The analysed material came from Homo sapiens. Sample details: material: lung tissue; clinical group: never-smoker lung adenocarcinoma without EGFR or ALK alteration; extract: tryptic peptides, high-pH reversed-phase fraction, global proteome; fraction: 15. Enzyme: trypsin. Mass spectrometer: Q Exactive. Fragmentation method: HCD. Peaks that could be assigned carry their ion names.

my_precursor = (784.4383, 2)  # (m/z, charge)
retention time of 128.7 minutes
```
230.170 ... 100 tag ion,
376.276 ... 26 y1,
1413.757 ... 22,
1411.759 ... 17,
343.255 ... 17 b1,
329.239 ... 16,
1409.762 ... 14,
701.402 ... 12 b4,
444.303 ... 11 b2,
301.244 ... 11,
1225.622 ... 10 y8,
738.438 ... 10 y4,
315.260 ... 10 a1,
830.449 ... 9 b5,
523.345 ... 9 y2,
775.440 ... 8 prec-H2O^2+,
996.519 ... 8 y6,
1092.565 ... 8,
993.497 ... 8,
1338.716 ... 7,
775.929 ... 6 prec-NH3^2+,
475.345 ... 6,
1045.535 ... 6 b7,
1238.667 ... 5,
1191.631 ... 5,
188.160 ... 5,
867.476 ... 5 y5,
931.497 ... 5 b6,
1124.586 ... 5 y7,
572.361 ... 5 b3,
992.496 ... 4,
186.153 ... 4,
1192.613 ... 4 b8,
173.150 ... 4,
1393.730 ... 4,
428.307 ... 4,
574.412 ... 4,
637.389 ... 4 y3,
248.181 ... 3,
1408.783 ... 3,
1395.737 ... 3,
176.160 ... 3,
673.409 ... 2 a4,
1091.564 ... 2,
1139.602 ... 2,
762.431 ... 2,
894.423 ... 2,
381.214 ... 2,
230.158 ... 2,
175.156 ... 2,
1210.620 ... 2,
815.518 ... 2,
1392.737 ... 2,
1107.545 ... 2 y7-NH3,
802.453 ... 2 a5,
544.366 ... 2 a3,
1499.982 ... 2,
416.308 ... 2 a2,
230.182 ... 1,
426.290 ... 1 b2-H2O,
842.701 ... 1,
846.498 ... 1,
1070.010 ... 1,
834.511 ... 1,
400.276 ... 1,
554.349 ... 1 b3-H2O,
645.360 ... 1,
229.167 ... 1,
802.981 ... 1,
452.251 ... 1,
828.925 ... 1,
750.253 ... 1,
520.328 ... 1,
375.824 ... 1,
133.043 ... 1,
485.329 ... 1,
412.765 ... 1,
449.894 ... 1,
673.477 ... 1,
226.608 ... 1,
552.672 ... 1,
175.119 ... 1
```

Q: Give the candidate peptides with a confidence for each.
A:
1. (tmt)-LTQEETNFK(tmt), probability 99%

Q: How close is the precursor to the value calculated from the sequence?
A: Theoretical m/z 784.4402; mass error -2.5 ppm.